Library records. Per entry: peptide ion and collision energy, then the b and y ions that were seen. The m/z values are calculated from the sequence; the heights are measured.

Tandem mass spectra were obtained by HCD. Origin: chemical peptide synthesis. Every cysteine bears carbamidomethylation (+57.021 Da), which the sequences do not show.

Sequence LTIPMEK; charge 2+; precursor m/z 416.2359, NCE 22
147.113 4 y1
215.139 44 b2
252.628 1 y4 2+
276.155 4 y2
309.170 10 y5 2+
328.223 1 b3
359.694 1 y6 2+
504.249 100 y4
617.333 78 y5
718.380 51 y6

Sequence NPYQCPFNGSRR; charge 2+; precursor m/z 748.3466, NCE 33
175.119 94 y1
212.103 30 b2
375.166 56 b3
503.225 25 b4
561.267 19 y9 2+
642.799 44 y10 2+
691.325 100 y11 2+
833.438 41 y7
1121.527 33 y9
1321.574 29 b11

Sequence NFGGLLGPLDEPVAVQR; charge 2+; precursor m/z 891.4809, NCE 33
175.119 5 y1
262.119 22 b2
303.178 10 y2
319.140 7 b3
376.162 26 b4
402.246 5 y3
473.283 8 y4
489.246 14 b5
562.309 7 y10 2+
572.352 1 y5
590.820 4 y11 2+
602.330 5 b6
647.362 2 y12 2+
659.351 2 b7
669.404 33 y6
756.404 1 b8
760.925 1 y15 2+
798.447 32 y7
913.474 14 y8
984.515 1 b10
1026.558 4 y9
1123.611 56 y10
1180.632 100 y11
1293.716 36 y12
1406.800 4 y13
1463.822 3 y14
1520.843 6 y15

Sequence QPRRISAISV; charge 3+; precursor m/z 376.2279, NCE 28
118.086 51 y1
205.118 32 y2
369.722 9 b6 2+
405.241 70 b7 2+
461.783 78 b8 2+
505.299 100 b9 2+
738.437 8 b6
809.474 4 b7

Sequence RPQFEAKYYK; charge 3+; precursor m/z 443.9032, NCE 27
147.113 39 y1
191.614 7 b3 2+
254.161 45 b2
265.148 4 b4 2+
301.171 9 y4 2+
310.176 11 y2
329.669 8 b5 2+
336.689 100 y5 2+
365.188 8 b6 2+
382.220 53 b3
429.235 14 b7 2+
473.239 38 y3
510.767 26 b8 2+
529.288 44 b4
587.301 11 y9 2+
592.298 29 b9 2+
658.331 64 b5
672.372 39 y5
729.368 19 b6
801.414 15 y6
857.463 8 b7

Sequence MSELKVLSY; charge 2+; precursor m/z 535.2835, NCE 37
182.081 100 y1
219.080 32 b2
269.113 74 y2
348.122 33 b3
382.197 5 y3
461.206 19 b4
589.301 6 b5
609.361 26 y5
688.370 25 b6
722.445 16 y6
801.454 6 b7
851.487 5 y7
938.519 9 y8

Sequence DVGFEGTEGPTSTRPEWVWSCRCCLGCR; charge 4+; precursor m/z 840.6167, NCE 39
175.119 61 y1
215.103 100 b2
272.124 85 b3
335.150 8 y2
392.171 15 y3
419.193 6 b4
505.255 9 y4
571.228 4 y8 2+
614.744 7 y9 2+
665.286 9 y5
707.783 7 y10 2+
728.322 5 y16 3+
757.333 11 y17 3+
823.366 16 y19 3+
825.316 17 y6
842.373 66 y20 3+
850.357 24 y12 2+
885.388 18 y21 3+
919.070 9 y22 3+
938.077 38 y23 3+
963.405 40 y14 2+
981.091 20 y24 3+
981.418 39 y7
1030.114 5 y25 3+
1049.121 21 y26 3+
1177.501 10 b12
1186.019 7 y18 2+

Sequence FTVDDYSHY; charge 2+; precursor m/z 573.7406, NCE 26
182.081 1 y1
249.123 43 b2
319.140 12 y2
406.172 8 y3
449.682 5 y7 2+
463.219 2 b4
483.204 2 b8 2+
500.206 2 y8 2+
569.235 9 y4
578.246 1 b5
684.262 16 y5
799.289 63 y6
898.358 100 y7
999.405 31 y8

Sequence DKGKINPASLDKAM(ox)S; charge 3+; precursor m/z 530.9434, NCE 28
106.050 3 y1
244.129 12 b2
253.085 5 y2
301.151 1 b3
324.122 3 y3
328.690 2 b6 2+
340.668 3 y6 2+
377.216 12 b7 2+
384.184 3 y7 2+
412.735 78 b8 2+
429.246 2 b4
452.217 6 y4
456.251 16 b9 2+
468.229 29 y9 2+
512.793 4 b10 2+
542.330 4 b5
567.244 28 y5
570.306 3 b11 2+
581.792 1 y11 2+
634.354 2 b12 2+
645.840 1 y12 2+
656.373 17 b6
669.872 5 b13 2+
674.350 44 y13 2+
680.328 25 y6
738.398 1 y14 2+
743.390 5 b14 2+
753.425 1 b7
767.360 100 y7
824.462 3 b8
838.398 7 y8
911.495 2 b9
935.450 7 y9
1049.493 1 y10

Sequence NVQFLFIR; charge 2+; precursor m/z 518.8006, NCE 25
175.119 5 y1
214.119 29 b2
274.681 1 y4 2+
288.203 5 y2
342.177 14 b3
412.245 7 y6 2+
435.271 15 y3
461.779 4 y7 2+
489.246 5 b4
548.355 17 y4
602.330 2 b5
695.424 48 y5
749.398 1 b6
823.482 100 y6
922.551 1 y7

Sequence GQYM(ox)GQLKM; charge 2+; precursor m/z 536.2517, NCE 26
150.058 19 y1
186.087 55 b2
278.153 32 y2
349.151 12 b3
391.237 11 y3
443.712 39 y7 2+
496.186 12 b4
507.741 5 y8 2+
553.208 2 b5
576.317 25 y5
681.266 8 b6
723.353 28 y6
794.350 30 b7
886.416 100 y7
922.445 7 b8

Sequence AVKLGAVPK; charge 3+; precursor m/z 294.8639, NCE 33
122.586 3 y2 2+
147.113 25 y1
171.113 11 b2
244.166 100 y2
299.208 2 b3
343.234 4 y3
356.739 1 y7 2+
412.292 1 b4
414.271 1 y4
469.313 12 b5
471.293 8 y5
540.350 4 b6
584.377 9 y6
712.472 2 y7

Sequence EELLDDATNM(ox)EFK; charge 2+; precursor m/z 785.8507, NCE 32
147.113 6 y1
259.092 100 b2
294.181 8 y2
372.177 36 b3
423.224 5 y3
485.261 2 b4
570.259 9 y4
600.266 2 y10 2+
656.808 1 y11 2+
684.302 12 y5
785.350 19 y6
786.352 7 b7
856.387 19 y7
887.399 1 b8
971.414 23 y8
1086.441 56 y9
1199.525 22 y10
1312.609 7 y11

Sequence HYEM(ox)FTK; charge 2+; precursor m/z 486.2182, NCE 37
147.113 100 y1
248.160 45 y2
301.130 61 b2
430.172 26 b3
577.208 35 b4
834.370 21 y6